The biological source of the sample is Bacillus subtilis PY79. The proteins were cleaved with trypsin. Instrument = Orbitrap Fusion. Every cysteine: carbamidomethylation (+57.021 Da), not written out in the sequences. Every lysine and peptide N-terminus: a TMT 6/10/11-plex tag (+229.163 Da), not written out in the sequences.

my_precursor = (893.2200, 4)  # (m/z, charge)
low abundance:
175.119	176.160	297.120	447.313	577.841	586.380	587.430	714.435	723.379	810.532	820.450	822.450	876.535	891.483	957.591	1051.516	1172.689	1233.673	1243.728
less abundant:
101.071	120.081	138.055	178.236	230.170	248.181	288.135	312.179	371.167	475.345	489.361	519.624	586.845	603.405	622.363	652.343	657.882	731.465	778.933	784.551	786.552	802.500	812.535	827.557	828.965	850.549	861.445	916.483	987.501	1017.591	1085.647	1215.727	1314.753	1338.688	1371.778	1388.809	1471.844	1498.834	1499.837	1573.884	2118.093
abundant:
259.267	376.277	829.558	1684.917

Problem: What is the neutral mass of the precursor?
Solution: Multiplying (m/z − 1.00728) by 4 gives a neutral mass of 3568.851 Da.

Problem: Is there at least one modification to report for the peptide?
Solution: None.

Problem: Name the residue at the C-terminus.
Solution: It is lysine (K).

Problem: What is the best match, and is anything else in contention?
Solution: KQNQQSAAGQGQFGTEFASETNAQQVK
Reliability: very high, 99%

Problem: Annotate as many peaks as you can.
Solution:
b12: 1684.92
y1: 376.28
cleaved tag: 230.17
b10: 1499.84
b9: 1371.78
b7²⁺: 622.36
b8²⁺: 657.88
b11²⁺: 778.93
y2: 475.35
a10: 1471.84
immonium F: 120.08
y4: 731.47
y3: 603.41
a7: 1215.73
b6²⁺: 586.85
y5: 802.50
y7: 1017.59
b5: 1085.65
b8: 1314.75
immonium Q: 101.07
int QNQ: 371.17
b6: 1172.69
y9: 1233.67
y3-NH3: 586.38
y4-NH3: 714.44
b6-H2O²⁺: 577.84
b7: 1243.73
b4: 957.59
b1: 587.43

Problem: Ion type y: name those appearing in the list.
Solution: y1, y2, y3, y4, y5, y7 and y9.

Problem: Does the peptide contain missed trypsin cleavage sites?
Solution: missed=1; after K1.